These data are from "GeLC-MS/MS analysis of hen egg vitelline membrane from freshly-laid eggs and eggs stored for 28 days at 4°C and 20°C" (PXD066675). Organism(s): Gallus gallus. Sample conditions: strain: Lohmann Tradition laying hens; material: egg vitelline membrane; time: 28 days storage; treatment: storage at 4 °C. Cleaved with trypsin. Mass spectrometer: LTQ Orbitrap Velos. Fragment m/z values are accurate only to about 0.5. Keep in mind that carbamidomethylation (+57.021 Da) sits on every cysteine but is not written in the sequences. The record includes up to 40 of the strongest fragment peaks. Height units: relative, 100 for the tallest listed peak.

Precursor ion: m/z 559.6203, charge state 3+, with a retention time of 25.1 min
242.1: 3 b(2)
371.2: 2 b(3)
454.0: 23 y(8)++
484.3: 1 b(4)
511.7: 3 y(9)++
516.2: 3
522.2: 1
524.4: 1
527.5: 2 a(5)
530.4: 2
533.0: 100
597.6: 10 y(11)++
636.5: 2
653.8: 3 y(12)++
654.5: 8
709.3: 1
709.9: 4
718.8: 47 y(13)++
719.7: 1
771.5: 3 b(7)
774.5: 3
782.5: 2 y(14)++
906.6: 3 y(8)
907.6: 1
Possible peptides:
- IQEIATDPGAEKNYK [0.90]
Modifications: none | Calculated monoisotopic mass: 1675.8417 Da | Precursor error: -1.6 ppm | Bonds covered: 6 of 14 | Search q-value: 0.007